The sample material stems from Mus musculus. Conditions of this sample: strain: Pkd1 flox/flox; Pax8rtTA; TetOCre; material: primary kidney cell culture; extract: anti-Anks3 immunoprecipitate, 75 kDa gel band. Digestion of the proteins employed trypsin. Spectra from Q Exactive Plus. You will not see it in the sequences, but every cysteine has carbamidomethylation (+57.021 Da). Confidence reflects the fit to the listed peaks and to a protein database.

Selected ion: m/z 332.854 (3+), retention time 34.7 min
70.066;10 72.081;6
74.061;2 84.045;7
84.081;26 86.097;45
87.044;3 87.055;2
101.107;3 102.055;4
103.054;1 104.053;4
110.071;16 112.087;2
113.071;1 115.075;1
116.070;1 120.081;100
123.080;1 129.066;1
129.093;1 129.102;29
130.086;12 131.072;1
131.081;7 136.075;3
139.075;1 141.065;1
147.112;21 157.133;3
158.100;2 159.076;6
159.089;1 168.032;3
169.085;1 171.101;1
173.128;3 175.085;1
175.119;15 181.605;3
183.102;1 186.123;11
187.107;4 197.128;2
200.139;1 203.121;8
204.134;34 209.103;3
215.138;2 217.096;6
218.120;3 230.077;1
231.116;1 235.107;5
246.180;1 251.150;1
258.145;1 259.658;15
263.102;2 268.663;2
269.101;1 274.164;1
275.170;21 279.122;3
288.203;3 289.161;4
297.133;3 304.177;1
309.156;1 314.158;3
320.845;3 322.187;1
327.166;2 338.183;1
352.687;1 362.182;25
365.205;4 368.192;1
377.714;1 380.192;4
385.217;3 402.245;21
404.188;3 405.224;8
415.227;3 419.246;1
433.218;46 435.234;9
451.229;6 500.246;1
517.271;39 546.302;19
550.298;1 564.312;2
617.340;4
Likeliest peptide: EIHALASAGK 99%
Modifications: none | Calculated monoisotopic mass: 995.5400 Da | Share of listed intensity explained: 50% | Bond coverage: 8 of 9 | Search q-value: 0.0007 | Precursor neutral mass: 995.540 Da | Order not fixed by the main ion series: E1-I2
Annotated peaks: b4-H2O at 433.218; immonium L/I at 86.097; y2 at 204.134; y1-H2O at 129.102; immonium K-NH3 at 84.081; b3-H2O at 362.182; y3 at 275.170; y1 at 147.112; b5-H2O at 546.302; immonium H at 110.071; y1-NH3 at 130.086; y2-H2O at 186.123; immonium E-H2O at 84.045; b4 at 451.229; b3 at 380.192; a1 at 102.055; y2-NH3 at 187.107; b6-H2O at 617.340; y5-H2O at 415.227; immonium K at 101.107; y4^2 at 181.605; y1^2 at 74.061; a2 at 215.138; b5 at 564.312; internal IHA at 322.187; y8^2 at 377.714; y3-NH3 at 258.145; b7-H2O^2 at 352.687